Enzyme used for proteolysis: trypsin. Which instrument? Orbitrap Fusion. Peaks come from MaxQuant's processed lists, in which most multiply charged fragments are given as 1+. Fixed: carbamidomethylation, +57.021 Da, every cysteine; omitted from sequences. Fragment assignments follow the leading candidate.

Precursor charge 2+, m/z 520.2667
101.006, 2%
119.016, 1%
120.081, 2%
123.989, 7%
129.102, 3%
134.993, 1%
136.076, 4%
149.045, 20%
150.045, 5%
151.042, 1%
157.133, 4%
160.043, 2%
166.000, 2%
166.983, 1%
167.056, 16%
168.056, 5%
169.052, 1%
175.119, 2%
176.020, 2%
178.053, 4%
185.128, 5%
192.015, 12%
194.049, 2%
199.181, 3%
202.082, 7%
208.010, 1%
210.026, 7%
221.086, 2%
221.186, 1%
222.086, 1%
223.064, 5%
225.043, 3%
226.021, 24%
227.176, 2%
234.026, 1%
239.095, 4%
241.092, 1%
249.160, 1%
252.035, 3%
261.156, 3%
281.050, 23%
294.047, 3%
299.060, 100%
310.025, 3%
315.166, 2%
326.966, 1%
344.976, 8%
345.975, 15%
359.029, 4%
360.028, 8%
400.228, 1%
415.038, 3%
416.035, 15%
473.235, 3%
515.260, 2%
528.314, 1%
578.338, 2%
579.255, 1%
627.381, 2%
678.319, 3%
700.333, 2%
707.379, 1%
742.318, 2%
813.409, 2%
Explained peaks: Imm-Y 136.076, a2 157.133, y1 175.119, b2 185.128, y4-CH4SO 400.228, y5-CH4SO 515.260, y5 579.255, y6-CH4SO 678.319, y6 742.318
Match: LAIYDAAM[+15.9949]R (very likely)
Chemical formula: C45H74N12O14S; Calculated mass: 1038.5168 Da; Mass error: +2.0 ppm; Explained intensity: 6%; Bonds covered: 4 of 8; Neutral mass: 1038.519 Da; Order not fixed by the main ion series: L1-A2, D5-M8